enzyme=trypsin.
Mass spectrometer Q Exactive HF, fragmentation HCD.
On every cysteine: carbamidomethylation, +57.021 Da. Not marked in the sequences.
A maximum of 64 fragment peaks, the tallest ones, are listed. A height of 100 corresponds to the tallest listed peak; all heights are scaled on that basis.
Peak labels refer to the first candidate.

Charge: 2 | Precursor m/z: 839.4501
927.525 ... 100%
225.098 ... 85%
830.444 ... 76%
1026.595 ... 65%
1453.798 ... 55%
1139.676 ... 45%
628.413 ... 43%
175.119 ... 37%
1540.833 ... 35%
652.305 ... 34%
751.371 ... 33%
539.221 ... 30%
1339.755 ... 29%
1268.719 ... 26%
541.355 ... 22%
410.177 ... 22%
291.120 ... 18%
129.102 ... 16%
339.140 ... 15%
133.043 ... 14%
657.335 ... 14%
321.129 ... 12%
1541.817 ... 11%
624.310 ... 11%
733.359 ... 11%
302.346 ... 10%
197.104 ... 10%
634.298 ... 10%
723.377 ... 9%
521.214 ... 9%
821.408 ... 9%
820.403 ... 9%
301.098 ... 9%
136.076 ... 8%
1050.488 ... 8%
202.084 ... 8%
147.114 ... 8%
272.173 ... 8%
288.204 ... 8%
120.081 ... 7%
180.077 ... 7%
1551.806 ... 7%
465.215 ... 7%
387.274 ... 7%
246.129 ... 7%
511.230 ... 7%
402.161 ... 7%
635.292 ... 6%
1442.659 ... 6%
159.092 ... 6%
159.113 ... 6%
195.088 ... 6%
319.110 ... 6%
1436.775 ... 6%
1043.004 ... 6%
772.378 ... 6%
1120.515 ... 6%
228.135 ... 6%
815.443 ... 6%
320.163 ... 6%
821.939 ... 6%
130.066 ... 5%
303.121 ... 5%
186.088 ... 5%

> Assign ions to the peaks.
y8 = 927.525 | b2 = 225.098 | parent-H2O^2 = 830.444 | y9 = 1026.595 | y13 = 1453.798 | y10 = 1139.676 | y5 = 628.413 | y1 = 175.119 | y14 = 1540.833 | b6 = 652.305 | b7 = 751.371 | b5 = 539.221 | y12 = 1339.755 | y11 = 1268.719 | b4 = 410.177 | b3 = 339.140 | b3-H2O = 321.129 | a6 = 624.310 | b7-H2O = 733.359 | a2 = 197.104 | b6-H2O = 634.298 | a7 = 723.377 | b5-H2O = 521.214 | b10 = 1050.488 | internal SN = 202.084 | y2 = 288.204 | y3 = 387.274 | internal SNAE = 402.161 | y13-NH3 = 1436.775 | internal NA = 186.088

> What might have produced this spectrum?
HSNAELVSPDQIVLR
How sure: high, 99%
Next best: nothing close

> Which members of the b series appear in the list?
b2, b3, b4, b5, b6, b7 and b10.

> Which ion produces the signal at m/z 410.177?
Assignment for m/z 410.177: b4, i.e. the first 4 residues (HSNA), charge 1+.

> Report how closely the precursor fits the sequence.
The m/z calculates to 839.4496, so the error is +0.6 ppm.

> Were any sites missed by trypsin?
The peptide contains none.